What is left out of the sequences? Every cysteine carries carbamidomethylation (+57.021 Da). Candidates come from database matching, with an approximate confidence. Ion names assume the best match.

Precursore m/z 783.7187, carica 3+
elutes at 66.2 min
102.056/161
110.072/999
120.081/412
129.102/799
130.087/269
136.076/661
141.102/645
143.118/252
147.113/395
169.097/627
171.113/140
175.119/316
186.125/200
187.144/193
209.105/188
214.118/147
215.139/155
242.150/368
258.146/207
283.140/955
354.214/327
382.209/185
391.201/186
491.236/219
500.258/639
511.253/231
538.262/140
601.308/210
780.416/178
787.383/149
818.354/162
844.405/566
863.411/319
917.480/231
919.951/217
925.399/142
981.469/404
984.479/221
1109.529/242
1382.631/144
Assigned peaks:
175.119 → y1
500.258 → y5
601.308 → y6
787.383 → y7
844.405 → y8
981.469 → y9
491.236 → y9++
1109.529 → y10
1382.631 → y12
863.411 → y15++
919.951 → y16++
984.479 → y17++
169.097 → b2
283.140 → b3
382.209 → b4
511.253 → b5
141.102 → a2
354.214 → a4
186.125 → int NV-CO
187.144 → int IT-CO
214.118 → int NV
215.139 → int IT
242.150 → int IQ
102.056 → imm(E)
110.072 → imm(H)
Peptide: PANVEITELCIQHGWTPGNGR (99%)
Modified residues: only the fixed ones; Error: +0.5 ppm; Explained intensity: 67%; Backbone bonds with an ion: 13 of 20; Source protein: Nitric oxide synthase 3 (NOS3, P29474); Species: Homo sapiens; Measured neutral mass: 2348.134 Da; Residues the ladder does not order: P1-A2, T7-L9, C10-I11, P17-G20

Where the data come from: The sample comes from Homo sapiens. Experimental condition: material: liver tissue; method: LC-MS/MS, Q Exactive HF. The experiment used HCD for fragmentation.